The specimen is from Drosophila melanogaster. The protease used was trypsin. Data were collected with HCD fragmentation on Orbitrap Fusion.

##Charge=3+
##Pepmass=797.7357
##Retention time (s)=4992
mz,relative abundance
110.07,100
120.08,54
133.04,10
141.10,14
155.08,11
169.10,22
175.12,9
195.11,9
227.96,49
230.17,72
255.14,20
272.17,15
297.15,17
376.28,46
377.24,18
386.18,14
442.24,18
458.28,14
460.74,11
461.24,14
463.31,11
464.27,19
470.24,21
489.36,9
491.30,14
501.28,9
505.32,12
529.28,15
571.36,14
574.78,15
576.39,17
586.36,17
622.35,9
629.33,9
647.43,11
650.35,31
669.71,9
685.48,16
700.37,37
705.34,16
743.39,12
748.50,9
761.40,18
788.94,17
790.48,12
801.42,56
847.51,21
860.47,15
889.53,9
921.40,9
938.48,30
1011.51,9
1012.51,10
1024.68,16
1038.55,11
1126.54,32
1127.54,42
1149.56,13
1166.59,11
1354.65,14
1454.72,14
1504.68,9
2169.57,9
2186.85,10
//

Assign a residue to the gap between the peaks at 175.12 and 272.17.
The residue mass of proline (P) is 97.05, which matches the gap of 97.05.

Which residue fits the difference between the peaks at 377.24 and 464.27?
Delta = 87.03; match: serine (S) (residue mass 87.03).

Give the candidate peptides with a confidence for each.
[TMT6plex]-FSWFVDDVEVHTAQTQPR
Confidence: 99%
Also possible: none in contention

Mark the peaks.
- 175.12: y(1)
- 272.17: y(2)
- 501.28: y(4)
- 629.33: y(5)
- 700.37: y(6)
- 801.42: y(7)
- 938.48: y(8)
- 1166.59: y(10)
- 377.24: b(1)
- 464.27: b(2)
- 650.35: b(3)
- 1011.51: b(6)
- 1126.54: b(7)
- 1354.65: b(9)
- 255.14: y(2)-NH3
- 460.74: y(8)-H2O++
- 1149.56: y(10)-NH3
- 622.35: a(3)
- 110.07: imm(H)
- 120.08: imm(F)
- 230.17: cleaved tag
- 1012.51: b(6) 13C
- 1127.54: b(7) 13C